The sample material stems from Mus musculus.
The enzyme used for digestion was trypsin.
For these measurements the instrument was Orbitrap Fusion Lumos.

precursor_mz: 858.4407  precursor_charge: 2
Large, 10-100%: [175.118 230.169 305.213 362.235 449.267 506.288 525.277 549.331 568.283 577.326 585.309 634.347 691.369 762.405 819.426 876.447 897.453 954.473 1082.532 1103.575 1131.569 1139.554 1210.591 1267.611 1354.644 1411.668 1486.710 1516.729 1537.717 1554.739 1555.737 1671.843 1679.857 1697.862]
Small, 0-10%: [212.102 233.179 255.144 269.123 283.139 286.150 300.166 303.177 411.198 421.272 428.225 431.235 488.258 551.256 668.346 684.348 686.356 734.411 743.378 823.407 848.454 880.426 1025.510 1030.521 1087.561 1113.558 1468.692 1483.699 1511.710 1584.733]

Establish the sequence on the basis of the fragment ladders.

The 2+ precursor ion, m/z 858.4407, has neutral mass 1714.867 Da.

Here is the y series, read from the C-terminus and starting from water plus a proton (19.018):
y1 175.118: +156.100 = R
y2 303.177: +128.059 = Q
y 431.235: +128.058 = maybe Q, or A + G; order not shown
y 488.258: +57.023 = G
y 585.309: +97.051 = P
y 686.356: +101.047 = T
y 743.378: +57.022 = G
y 897.453: +154.075 = maybe G + P; order not shown
y 954.473: +57.020 = G
y 1025.510: +71.037 = A
y 1082.532: +57.022 = G
y 1139.554: +57.022 = G
y 1210.591: +71.037 = A
y 1267.611: +57.020 = G
y 1354.644: +87.033 = S
What remains between the final y ion and the whole peptide (MH+)? 361.23 = G with the terminal +304.21

b series from the N-terminal end, starting value H+ (1.007):
b1 362.235: +361.228 = G with the terminal +304.21
b2 449.267: +87.032 = S
b3 506.288: +57.021 = G
b4 577.326: +71.038 = A
b5 634.347: +57.021 = G
b6 691.369: +57.022 = G
b7 762.405: +71.036 = A
b8 819.426: +57.021 = G
b9 876.447: +57.021 = G
b11 1030.521: +154.074 = maybe G + P; order not shown
b12 1131.569: +101.048 = T

The complement of y 743.378 lies 97.06 from b 876.447: P

The steps fix (tmtpro)-GSGAGGAGGPGTPG[128.058 Da]QR, where a mass stands for residues that they leave open.

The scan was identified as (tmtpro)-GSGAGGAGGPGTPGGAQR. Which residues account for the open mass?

GA weighs 128.059, for the gap of 128.058.
The peptide's calculated mass is 1714.867 Da.

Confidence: 99%
Assignments: 175.118 is y1, 303.177 is y2, 431.235 is y4, 488.258 is y5, 585.309 is y6, 686.356 is y7, 743.378 is y8, 897.453 is y10, 954.473 is y11, 1025.510 is y12, 1082.532 is y13, 1139.554 is y14, 1210.591 is y15, 1267.611 is y16, 1354.644 is y17, 362.235 is b1, 449.267 is b2, 506.288 is b3, 577.326 is b4, 634.347 is b5, 691.369 is b6, 762.405 is b7, 819.426 is b8, 876.447 is b9, 1030.521 is b11, 1131.569 is b12, 286.150 is y2-NH3, 568.283 is y6-NH3, 668.346 is y7-H2O, 823.407 is y9-NH3, 880.426 is y10-NH3, 1113.558 is b12-H2O, 421.272 is a2, 549.331 is a4, 734.411 is a7, 848.454 is a9, 1103.575 is a12, 212.102 is internal GGP, 269.123 is internal GGPG, 283.139 is internal AGGP, 411.198 is internal PGGAQ, 305.213 is tag ion